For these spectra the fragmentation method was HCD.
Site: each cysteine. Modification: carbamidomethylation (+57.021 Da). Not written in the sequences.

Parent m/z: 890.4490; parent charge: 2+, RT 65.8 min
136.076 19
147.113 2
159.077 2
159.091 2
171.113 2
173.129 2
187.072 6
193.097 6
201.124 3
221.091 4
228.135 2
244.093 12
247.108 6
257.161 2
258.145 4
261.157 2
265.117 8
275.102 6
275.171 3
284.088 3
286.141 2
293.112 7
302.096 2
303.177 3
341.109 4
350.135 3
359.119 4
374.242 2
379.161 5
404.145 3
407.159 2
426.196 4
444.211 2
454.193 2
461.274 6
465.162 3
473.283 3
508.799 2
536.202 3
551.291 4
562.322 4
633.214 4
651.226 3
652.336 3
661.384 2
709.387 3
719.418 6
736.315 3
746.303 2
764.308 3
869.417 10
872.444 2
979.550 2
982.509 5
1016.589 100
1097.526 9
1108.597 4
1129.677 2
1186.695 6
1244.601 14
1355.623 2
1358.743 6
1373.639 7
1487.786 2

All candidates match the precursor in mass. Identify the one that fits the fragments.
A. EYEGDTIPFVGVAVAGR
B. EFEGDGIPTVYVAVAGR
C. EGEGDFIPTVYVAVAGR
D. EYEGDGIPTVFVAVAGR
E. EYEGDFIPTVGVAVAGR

Best fit: D

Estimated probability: 0.99
Fragment assignments: 1016.59 (y10), 136.08 (immonium Y), 265.12 (a2), 293.11 (b2), 719.42 (y7), 1358.74 (y14), 1186.70 (y12), 275.10 (b2-H2O), 187.07 (internal EG), 633.21 (b6-H2O), 359.12 (internal EGDG), 465.16 (internal YEGD), 736.32 (a7), 473.28 (y5), 303.18 (y3), 404.15 (b3-H2O), 350.14 (internal YEG), 651.23 (b6), 764.31 (b7), 201.12 (internal TV), 284.09 (internal EGD-H2O), 508.80 (y10^2+), 1129.68 (y11), 746.30 (b7-H2O), 286.14 (internal DGI), 159.08 (internal EG-CO), 171.11 (internal GI), 228.14 (internal VAG), 1487.79 (y15), 302.10 (internal EGD), 173.13 (internal TV-CO)